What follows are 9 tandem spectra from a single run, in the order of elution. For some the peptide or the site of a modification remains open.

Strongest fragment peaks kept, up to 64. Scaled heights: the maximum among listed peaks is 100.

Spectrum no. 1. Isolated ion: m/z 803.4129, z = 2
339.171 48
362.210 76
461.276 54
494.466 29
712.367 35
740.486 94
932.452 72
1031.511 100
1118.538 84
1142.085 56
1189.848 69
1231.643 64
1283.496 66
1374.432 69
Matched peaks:
y3 +SQK: 362.210
y4 +V: 461.276
y8: 932.452
y9 +V: 1031.511
y10 +S: 1118.538
y11 +L: 1231.643
Plausible peptides: {"SISSLSVNNDQVSQK": "90%"}
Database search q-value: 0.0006

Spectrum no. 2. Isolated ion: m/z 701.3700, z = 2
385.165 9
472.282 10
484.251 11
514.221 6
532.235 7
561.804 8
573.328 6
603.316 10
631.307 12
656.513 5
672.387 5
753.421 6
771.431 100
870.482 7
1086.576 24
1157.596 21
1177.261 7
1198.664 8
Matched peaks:
y7: 771.431
y8 +V: 870.482
y10 +SE: 1086.576
y11 +A: 1157.596
b5: 532.235
b6 +V: 631.307
y7-H2O: 753.421
b5-H2O: 514.221
Plausible peptides: {"FPASEVPPTETVK": "90%"}
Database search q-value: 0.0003

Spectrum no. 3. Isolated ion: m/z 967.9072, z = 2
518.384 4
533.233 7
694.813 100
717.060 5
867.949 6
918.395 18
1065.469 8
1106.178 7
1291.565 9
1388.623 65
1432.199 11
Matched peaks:
y5: 533.233
y10: 918.395
y11 +F: 1065.469
y13 +PE: 1291.565
y14 +P: 1388.623
y14++: 694.813
Plausible peptides: {"SDTGGEPPEFGAAADGDADR": "90%"}
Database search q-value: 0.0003

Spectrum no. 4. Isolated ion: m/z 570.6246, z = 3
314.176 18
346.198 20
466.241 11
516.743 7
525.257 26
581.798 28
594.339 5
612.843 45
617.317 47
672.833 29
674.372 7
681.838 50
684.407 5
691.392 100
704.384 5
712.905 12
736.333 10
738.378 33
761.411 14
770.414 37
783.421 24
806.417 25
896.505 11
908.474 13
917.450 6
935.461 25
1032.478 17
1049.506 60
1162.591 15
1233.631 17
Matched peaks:
y3 +QYR: 466.241
y4 +K: 594.339
y5 +P: 691.392
y5++: 346.198
y6 +D: 806.417
y7 +E: 935.461
y8 +N: 1049.506
y8++: 525.257
y9 +L: 1162.591
y9++: 581.798
y10 +A: 1233.631
y10++: 617.317
y11++ +E: 681.838
y12++ +I: 738.378
y5-NH3: 674.372
y7-H2O: 917.450
y8-NH3: 1032.478
y8-NH3++: 516.743
y11-H2O++: 672.833
Plausible peptides: {"AYIEALNEDPKQYR": "99%"}
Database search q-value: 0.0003

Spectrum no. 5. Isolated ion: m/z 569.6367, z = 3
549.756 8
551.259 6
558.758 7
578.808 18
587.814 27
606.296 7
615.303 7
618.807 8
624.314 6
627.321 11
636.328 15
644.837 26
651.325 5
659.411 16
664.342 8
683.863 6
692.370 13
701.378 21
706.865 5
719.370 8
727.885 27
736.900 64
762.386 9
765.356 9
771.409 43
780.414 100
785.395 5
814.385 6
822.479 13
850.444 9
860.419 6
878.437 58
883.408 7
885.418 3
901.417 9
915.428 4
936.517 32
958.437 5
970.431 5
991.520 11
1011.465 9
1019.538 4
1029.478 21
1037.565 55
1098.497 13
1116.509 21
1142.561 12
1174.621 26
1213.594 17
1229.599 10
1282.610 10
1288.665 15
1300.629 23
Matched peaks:
y6: 659.411
y7 +Y: 822.479
y8 +N: 936.517
y9 +T: 1037.565
y10 +H: 1174.621
y10++: 587.814
y11 +N: 1288.665
y11++: 644.837
y12++ +L: 701.378
y13++ +A: 736.900
y14++ +S: 780.414
b8: 885.418
y10-H2O++: 578.808
y11-NH3++: 636.328
y12-H2O++: 692.370
y13-H2O++: 727.885
y14-H2O++: 771.409
Plausible peptides: {"FSALNHTNYSQLALK": "99%"}
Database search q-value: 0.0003

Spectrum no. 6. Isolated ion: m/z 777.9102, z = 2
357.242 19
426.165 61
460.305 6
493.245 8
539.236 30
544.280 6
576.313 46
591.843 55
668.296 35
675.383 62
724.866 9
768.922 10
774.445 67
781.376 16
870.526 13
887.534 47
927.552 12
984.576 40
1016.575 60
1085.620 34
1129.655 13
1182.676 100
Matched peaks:
y5: 576.313
y6 +V: 675.383
y7 +V: 774.445
y8 +L: 887.534
y9 +E: 1016.575
y10 +L: 1129.655
b4: 426.165
b5 +L: 539.236
b6 +E: 668.296
b7 +L: 781.376
Plausible peptides: {"[-17.0265]-QGQELELVVGTDKR": "90%"}
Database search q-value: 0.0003

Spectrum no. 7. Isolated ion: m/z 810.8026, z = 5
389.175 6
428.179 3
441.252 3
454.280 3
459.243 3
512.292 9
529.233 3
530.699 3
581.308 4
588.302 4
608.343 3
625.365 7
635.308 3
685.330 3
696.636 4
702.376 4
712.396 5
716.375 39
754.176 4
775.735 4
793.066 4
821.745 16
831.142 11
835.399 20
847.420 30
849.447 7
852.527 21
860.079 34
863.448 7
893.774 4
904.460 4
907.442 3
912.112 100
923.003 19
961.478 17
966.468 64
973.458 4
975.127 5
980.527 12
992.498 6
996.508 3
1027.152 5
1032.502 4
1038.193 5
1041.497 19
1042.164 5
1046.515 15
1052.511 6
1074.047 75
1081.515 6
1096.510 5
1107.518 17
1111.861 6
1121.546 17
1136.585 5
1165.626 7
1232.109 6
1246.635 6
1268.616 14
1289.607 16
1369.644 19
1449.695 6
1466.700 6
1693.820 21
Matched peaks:
y3 +FHR: 459.243
y5 +KE: 716.375
y6 +F: 863.448
y7 +E: 992.498
y8 +E: 1121.546
y9 +F: 1268.616
y10 +T: 1369.644
y10++: 685.330
y13 +PNL: 1693.820
y13++: 847.420
y15++ +DI: 961.478
y17++ +PK: 1074.047
y21++: 1232.109
y21+++: 821.745
y22++ +D: 1289.607
y22+++: 860.079
y24+++ +GV: 912.112
y25+++ +Y: 966.468
b4: 441.252
b5 +A: 512.292
b6 +L: 625.365
b7 +S: 712.396
b6-NH3: 608.343
int. SPEN: 428.179
Plausible peptides: {"IAQQALSPENTYGVDSGGDPKDIPNLTFEEFKEFHR": "99%"}
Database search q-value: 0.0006

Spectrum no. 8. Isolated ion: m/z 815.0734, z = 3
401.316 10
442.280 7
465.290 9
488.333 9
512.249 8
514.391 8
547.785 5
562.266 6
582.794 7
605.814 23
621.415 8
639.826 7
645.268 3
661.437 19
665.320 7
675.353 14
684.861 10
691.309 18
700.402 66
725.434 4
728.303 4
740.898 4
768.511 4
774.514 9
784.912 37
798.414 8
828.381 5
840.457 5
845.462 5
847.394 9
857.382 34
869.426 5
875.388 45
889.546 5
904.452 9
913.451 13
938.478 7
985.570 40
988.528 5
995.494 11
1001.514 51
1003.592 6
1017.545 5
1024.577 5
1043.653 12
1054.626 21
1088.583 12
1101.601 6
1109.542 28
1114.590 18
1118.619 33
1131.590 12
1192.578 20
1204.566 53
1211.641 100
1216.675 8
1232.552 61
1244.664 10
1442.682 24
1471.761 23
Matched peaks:
y6: 700.402
y8 +WD: 1001.514
y9 +L: 1114.590
y10 +P: 1211.641
y12 +PY: 1471.761
y13++ +P: 784.912
b4: 562.266
b5 +E: 691.309
b7 +PS: 875.388
b10 +PPY: 1232.552
b11++ +P: 665.320
b12 +L: 1442.682
y7-NH3: 798.414
b7-H2O: 857.382
a7: 847.394
a10: 1204.566
int. PLWD: 512.249
Plausible peptides: {"ERFEEPSPPYPLWDPDSLIR": "90%"}
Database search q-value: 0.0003
Probable second peptide in the scan: RSVYEPLQTGLIAIDSM[+15.9949]IPIGR, charge 3, m/z 815.78; its peaks: y4 442.280, y9 1017.545, y10 1088.583, b10 1131.590, b11 1244.664

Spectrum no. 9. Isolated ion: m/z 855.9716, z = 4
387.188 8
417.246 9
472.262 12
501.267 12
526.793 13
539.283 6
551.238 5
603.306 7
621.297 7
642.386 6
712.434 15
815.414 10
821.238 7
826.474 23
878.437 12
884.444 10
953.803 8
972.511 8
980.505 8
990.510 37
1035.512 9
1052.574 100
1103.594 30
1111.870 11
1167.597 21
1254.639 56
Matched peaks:
y3 +LER: 417.246
y6 +PVV: 712.434
y7 +N: 826.474
y9 +PE: 1052.574
y9++: 526.793
y10 +D: 1167.597
y11 +S: 1254.639
y16++: 878.437
b6-H2O: 539.283
int. LTGD: 387.188
Plausible peptides: {"VALTGDIIALAGLKDTITGETLSDPENPVVLER": "60%"}

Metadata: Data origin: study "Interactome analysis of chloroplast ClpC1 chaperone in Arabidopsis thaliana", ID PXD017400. Taxon: Arabidopsis thaliana. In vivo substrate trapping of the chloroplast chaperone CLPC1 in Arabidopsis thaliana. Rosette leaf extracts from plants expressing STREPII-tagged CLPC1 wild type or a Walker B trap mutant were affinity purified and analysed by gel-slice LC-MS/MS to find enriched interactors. Sample details: material: rosette leaf, StrepTactin affinity eluate. Digestion protease: trypsin. Instrument for these spectra: Q Exactive.